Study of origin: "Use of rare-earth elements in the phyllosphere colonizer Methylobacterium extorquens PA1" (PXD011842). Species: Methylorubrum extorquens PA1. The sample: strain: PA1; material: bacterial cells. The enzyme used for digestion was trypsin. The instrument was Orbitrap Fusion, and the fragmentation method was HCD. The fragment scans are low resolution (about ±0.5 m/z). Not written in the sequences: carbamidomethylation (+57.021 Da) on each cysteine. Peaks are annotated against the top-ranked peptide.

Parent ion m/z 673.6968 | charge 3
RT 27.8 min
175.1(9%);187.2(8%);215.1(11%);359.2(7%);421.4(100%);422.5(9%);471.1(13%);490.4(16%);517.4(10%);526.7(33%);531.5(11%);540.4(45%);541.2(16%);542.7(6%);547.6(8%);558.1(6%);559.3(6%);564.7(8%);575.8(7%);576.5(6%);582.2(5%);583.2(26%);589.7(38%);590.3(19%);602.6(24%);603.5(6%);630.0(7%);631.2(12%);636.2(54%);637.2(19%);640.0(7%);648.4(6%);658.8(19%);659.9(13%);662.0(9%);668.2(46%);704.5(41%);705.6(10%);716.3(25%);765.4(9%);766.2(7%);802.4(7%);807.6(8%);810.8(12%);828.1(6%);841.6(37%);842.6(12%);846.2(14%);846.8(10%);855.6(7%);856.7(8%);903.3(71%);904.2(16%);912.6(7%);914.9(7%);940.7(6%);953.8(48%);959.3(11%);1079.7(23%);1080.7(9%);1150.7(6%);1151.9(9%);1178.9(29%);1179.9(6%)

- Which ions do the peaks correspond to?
  175.1: y_1; 187.2: a_2; 215.1: b_2; 421.4: y_7^2+; 490.4: y_4; 531.5: b_10-H2O^2+; 540.4: b_10^2+; 564.7: y_15^3+; 583.2: y_10^2+; 590.3: b_11^2+; 602.6: y_16^3+; 636.2: y_17^3+; 658.8: b_12^2+; 668.2: p-H2O^3+; 704.5: y_6; 705.6: y_6 isotope; 765.4: b_14^2+; 810.8: y_14^2+; 841.6: y_7; 842.6: y_7 isotope; 846.2: y_15^2+; 855.6: b_8; 903.3: y_16^2+; 940.7: y_8; 953.8: y_17^2+; 1079.7: b_10; 1080.7: b_10 isotope; 1178.9: b_11; 1179.9: b_11 isotope

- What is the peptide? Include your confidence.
  ITNAGLRESHVHDVTITR (99%)

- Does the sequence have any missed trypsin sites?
  1, C-terminal to R7.